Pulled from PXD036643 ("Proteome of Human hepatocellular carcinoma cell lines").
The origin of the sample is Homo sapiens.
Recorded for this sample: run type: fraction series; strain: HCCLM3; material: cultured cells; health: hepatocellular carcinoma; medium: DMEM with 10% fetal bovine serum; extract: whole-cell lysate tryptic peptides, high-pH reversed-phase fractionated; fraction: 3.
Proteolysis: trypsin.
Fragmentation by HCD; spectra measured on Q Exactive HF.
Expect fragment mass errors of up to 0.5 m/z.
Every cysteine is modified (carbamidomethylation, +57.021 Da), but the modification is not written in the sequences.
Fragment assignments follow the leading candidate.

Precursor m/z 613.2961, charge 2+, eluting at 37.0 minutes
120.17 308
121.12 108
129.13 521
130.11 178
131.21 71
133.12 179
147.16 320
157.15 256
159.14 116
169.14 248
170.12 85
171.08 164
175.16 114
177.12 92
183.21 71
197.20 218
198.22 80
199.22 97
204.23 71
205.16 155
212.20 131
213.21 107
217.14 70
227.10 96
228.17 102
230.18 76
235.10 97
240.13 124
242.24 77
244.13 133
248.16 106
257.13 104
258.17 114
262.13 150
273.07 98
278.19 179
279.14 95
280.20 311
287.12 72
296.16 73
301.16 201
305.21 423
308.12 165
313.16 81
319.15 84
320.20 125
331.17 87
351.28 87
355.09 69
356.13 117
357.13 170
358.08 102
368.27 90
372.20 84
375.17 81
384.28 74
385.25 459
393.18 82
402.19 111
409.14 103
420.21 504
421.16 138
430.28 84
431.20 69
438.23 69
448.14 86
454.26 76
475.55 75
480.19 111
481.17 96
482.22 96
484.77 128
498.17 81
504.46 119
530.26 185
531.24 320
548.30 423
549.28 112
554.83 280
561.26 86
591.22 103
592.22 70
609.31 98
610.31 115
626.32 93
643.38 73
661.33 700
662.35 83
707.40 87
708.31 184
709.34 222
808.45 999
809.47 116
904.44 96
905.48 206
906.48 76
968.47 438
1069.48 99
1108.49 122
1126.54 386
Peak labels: 147.16 (y1 +K); 248.16 (y2 +T); 305.21 (y3 +G); 420.21 (y4 +D); 548.30 (y5 +Q); 661.33 (y6 +L); 331.17 (y6^2); 808.45 (y7 +F); 968.47 (y8 +C); 484.77 (y8^2); 1069.48 (y9 +T); 1126.54 (y10 +G); 157.15 (b2 +VG); 258.17 (b3 +T); 287.12 (y3-18); 402.19 (y4-18); 530.26 (y5-18); 531.24 (y5-17); 643.38 (y6-18); 1108.49 (y10-18); 240.13 (b3-18); 904.44 (b8-17); 129.13 (a2); 120.17 (F immonium); 421.16 (y4 M+1); 549.28 (y5 M+1); 662.35 (y6 M+1); 809.47 (y7 M+1)
Sequence: VGTCFLQDGTK 0.99
Molecular formula: C52H84N14O18S
Error: -2.6 ppm
Share of listed intensity explained: 46%
Backbone bonds with an ion: 10 of 10
Source protein: Integrin alpha-V (ITGAV, P06756)
Residues: 155-165
Neutral mass: 1224.578 Da
Termini: one end was not made by the enzyme
Order taken from the database: none